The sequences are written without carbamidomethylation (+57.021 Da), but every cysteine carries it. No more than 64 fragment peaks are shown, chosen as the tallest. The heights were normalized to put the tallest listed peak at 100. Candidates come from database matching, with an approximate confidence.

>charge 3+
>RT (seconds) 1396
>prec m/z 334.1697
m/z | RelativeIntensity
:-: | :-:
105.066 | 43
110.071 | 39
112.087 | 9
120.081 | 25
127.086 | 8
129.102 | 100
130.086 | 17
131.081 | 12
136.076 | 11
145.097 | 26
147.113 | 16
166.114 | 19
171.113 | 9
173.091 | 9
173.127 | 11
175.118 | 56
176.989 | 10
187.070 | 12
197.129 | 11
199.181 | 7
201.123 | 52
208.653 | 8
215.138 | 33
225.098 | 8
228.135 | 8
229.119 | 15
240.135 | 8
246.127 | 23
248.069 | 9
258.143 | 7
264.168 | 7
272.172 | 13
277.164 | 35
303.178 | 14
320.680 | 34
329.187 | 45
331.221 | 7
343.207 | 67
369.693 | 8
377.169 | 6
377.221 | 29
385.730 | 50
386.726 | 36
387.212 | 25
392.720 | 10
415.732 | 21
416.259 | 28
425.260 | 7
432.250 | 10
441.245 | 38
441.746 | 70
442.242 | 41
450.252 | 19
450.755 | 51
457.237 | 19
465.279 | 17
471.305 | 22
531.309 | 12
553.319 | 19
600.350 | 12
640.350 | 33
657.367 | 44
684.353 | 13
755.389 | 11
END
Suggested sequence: SCLSHLQR
ID confidence: 99%
Other candidates: nothing close
PTMs: only the fixed ones; Molecular formula: C40H69N15O13S; Calculated mass: 999.4920 Da; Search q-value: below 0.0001
Peaks accounted for: 175.12 (y1), 110.07 (imm(H)), 277.16 (y4²⁺), 320.68 (y5²⁺), 640.35 (y5), 377.22 (y6²⁺), 416.26 (y3), 553.32 (y4), 457.24 (y7²⁺), 303.18 (y2), 112.09 (imm(R-NH3)), 248.07 (b2)
Probable co-eluting peptide: VELGEKPAR/3 at m/z 333.52, with 229.12 (b2), 343.21 (y3), 471.31 (y4), 600.35 (y5), 657.37 (y6)

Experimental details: The sample under study is from Cricetulus griseus. Experimental condition: strain: CHO-K1 (monoclonal antibody producing); material: cells; medium: SFM-II; treatment: 37 °C (no shift). The proteins were cleaved with trypsin. The instrument in this experiment was Orbitrap Eclipse; ions were fragmented by HCD.